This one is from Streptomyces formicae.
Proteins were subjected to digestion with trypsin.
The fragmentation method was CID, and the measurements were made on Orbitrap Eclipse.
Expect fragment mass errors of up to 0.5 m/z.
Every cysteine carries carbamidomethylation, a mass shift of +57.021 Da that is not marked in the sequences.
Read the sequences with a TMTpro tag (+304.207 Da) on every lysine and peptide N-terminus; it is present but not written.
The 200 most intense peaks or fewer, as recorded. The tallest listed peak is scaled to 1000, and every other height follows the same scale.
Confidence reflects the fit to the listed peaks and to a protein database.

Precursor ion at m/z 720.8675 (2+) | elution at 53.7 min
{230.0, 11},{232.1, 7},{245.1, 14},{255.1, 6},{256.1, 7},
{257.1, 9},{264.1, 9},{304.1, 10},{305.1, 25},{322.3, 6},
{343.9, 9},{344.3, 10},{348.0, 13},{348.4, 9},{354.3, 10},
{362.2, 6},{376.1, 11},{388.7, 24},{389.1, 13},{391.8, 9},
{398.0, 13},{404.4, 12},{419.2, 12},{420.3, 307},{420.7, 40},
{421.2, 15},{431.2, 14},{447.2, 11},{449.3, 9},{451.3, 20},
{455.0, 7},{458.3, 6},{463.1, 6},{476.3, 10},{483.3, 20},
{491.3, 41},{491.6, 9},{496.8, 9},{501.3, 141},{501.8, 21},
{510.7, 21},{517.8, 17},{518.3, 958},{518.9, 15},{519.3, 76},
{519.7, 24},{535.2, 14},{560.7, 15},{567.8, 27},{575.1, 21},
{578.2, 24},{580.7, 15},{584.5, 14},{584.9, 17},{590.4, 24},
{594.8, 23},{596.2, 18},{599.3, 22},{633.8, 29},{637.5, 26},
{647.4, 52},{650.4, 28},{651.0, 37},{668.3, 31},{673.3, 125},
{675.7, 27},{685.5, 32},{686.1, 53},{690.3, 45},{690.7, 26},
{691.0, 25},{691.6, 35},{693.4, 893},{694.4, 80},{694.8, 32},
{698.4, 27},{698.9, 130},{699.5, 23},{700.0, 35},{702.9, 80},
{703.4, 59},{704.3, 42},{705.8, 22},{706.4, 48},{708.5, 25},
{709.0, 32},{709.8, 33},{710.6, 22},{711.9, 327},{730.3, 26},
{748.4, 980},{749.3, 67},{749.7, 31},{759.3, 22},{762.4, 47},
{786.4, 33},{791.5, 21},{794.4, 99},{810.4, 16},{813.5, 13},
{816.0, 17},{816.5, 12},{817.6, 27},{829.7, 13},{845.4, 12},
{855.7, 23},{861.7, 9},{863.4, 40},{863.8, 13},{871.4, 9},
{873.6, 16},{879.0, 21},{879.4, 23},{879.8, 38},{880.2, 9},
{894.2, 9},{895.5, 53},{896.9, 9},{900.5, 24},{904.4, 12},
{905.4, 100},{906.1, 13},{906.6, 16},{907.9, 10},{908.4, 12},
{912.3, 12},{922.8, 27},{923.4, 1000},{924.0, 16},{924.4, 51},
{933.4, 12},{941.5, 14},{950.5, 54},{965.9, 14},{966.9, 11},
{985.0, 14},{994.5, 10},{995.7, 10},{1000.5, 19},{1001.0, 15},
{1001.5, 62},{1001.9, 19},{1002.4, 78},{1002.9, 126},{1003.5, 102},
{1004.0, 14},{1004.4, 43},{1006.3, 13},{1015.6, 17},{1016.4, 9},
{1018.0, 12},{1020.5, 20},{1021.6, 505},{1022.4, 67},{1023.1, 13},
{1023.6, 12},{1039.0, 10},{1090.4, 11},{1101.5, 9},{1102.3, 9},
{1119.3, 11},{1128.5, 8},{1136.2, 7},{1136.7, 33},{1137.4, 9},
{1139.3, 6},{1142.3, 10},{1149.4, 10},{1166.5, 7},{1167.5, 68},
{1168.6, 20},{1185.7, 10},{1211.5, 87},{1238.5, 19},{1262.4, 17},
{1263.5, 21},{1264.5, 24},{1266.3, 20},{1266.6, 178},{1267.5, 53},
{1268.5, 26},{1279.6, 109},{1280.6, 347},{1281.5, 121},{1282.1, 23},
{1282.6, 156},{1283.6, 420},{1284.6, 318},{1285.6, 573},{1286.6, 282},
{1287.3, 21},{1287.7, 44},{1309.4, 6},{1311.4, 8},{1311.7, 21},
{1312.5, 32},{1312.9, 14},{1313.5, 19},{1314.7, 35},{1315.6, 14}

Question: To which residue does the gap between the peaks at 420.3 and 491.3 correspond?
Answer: Subtraction gives 71.0, which matches the residue mass of alanine (A) (71.0).

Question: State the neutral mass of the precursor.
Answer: 1439.720 Da, calculated as (m/z − 1.00728) × 2.

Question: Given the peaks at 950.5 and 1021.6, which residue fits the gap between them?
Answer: The distance between the peaks is 71.1, which fits the residue mass of alanine (A), 71.0.

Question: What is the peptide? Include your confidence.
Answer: DASDTEPFVR (99%)

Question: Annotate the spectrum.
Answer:
420.3  b1
491.3  b2
501.3  y4-NH3
518.3  y4
578.2  b3
647.4  y5
693.4  b4
694.4  b4 13C
711.9  precursor-H2O++
730.3  y6-H2O
748.4  y6
749.3  y6 13C
794.4  b5
863.4  y7
895.5  a6
905.4  b6-H2O
923.4  b6
950.5  y8
1002.4  b7-H2O
1003.5  y9-H2O
1021.6  y9
1022.4  y9 13C
1167.5  b8
1168.6  b8 13C
1266.6  b9
1267.5  b9 13C

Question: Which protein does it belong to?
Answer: Regulator of polyketide synthase expression (KY5_6394c, A0A291QIJ9), residues 57 to 66.

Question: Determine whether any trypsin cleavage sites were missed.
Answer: The peptide contains none.

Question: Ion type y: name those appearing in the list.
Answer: y4, y5, y6, y7, y8 and y9.

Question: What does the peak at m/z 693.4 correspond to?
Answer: The ion b4 gives the peak at m/z 693.4; it corresponds to the first 4 residues (DASD), charge 1+.